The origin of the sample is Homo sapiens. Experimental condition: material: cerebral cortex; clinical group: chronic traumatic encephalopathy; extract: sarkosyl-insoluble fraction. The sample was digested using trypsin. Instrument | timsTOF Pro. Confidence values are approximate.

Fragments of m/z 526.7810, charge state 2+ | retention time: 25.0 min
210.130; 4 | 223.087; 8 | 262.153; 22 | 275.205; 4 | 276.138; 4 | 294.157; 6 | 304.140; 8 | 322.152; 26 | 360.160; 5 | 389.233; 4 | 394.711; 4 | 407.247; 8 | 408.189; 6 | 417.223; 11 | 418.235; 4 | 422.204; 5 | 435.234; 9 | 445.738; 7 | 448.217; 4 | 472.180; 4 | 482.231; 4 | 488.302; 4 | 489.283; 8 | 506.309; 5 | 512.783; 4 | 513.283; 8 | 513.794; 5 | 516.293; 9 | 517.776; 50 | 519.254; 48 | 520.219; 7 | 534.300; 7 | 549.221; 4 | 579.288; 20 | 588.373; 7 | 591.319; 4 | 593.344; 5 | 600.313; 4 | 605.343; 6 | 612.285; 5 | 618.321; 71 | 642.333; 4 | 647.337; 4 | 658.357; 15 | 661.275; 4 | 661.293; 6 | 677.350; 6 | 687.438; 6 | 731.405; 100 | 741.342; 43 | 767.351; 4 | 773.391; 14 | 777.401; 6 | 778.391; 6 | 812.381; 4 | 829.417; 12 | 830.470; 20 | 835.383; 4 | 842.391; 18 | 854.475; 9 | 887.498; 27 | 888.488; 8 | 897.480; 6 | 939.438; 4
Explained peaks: {"262.153": "y2 +SR", "448.217": "y4 +AD", "519.254": "y5 +A", "618.321": "y6 +V", "731.405": "y7 +I", "830.470": "y8 +V", "887.498": "y9 +G", "223.087": "b2 +(fo)-HG", "322.152": "b3 +V", "435.234": "b4 +I", "534.300": "b5 +V", "605.343": "b6 +A", "600.313": "y6-H2O", "304.140": "b3-H2O", "417.223": "b4-H2O", "516.293": "b5-H2O", "658.357": "b7-H2O", "773.391": "b8-H2O", "294.157": "a3", "506.309": "a5", "517.776": "precursor-H2O 2+"}
Top hit: (fo)-HGVIVAADSR (probable, 85%)
Modified residues: formylation on the N-terminus
Elemental formula: C44H73N15O15
Monoisotopic mass: 1051.5411 Da
Share of listed intensity explained: 61%
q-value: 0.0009
Source protein: Proteasome subunit beta type-5 (PSMB5, P28074)
Organism: Homo sapiens
Precursor neutral mass: 1051.547 Da
Stretches of unproven order: A7-D8, S9-R10